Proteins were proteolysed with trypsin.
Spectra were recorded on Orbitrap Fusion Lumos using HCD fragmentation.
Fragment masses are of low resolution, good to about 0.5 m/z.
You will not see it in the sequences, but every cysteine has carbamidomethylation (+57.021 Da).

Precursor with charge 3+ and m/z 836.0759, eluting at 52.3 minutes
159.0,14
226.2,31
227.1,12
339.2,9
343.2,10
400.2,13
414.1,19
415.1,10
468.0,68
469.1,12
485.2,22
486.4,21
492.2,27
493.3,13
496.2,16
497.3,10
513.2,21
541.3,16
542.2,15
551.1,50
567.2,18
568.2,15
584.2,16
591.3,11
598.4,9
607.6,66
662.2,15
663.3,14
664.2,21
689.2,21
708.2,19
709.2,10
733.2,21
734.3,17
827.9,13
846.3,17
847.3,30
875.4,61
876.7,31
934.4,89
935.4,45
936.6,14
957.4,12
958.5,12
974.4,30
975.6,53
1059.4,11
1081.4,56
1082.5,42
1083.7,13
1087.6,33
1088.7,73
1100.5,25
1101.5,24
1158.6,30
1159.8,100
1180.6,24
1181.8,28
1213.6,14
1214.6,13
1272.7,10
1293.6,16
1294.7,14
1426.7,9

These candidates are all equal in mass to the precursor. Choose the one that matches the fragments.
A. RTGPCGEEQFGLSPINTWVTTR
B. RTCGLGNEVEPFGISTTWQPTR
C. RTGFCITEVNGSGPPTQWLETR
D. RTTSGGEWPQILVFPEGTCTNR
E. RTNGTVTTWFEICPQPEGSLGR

RTTSGGEWPQILVFPEGTCTNR, listed as D. b and y ions matched in the spectrum: 4 for A, 4 for B, 1 for C, 17 for D and 6 for E.

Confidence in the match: 0.99
Explained peaks:
159.0 immonium W
468.0 y8^2
485.2 b5-H2O
541.3 y9^2
551.1 b10^2
598.4 b11-H2O^2
607.6 b11^2
664.2 b12^2
689.2 b7
708.2 y6
709.2 y6 13C
875.4 b8
934.4 y8
935.4 y8 13C
974.4 y16^2
1059.4 b19^2
1081.4 y9
1082.5 y9 13C
1100.5 b10
1180.6 y10
1213.6 b11
1214.6 b11 13C
1293.6 y11
1294.7 y11 13C